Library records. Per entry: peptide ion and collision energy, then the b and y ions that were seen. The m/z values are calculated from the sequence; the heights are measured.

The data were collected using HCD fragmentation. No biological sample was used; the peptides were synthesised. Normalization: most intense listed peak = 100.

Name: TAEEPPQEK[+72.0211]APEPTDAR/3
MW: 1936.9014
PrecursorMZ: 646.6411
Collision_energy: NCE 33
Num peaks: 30
173.092 19 b2
175.119 10 y1
181.095 1 y3++
246.156 39 y2
280.145 7 y5++
302.135 10 b3
361.183 2 y3
393.193 10 y7++
428.712 1 y8++
431.177 8 b4
462.231 3 y4
528.230 5 b5
559.283 58 y5
625.283 2 b6
657.320 1 y11++
688.326 7 y6
690.320 1 b12++
705.847 3 y12++
753.341 5 b7
754.373 16 y13++
785.379 100 y7
856.416 20 y8
882.384 13 b8
882.402 13 b16++
1056.532 7 y9
1082.500 5 b9
1153.537 4 b10
1185.575 4 y10
1313.633 1 y11
1410.686 1 y12

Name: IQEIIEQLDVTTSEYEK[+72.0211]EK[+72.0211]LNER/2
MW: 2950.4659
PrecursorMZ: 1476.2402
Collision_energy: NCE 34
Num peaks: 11
175.119 17 y1
242.150 33 b2
371.193 100 b3
418.204 12 y3
484.277 52 b4
731.405 20 y5
854.462 15 b7
1060.563 18 y7
1352.669 14 y9
1770.839 22 y13
1984.935 17 y15

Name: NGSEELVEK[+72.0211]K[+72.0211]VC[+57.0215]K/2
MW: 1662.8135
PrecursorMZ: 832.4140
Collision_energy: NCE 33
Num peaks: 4
147.113 86 y1
172.072 100 b2
259.104 57 b3
630.273 26 b6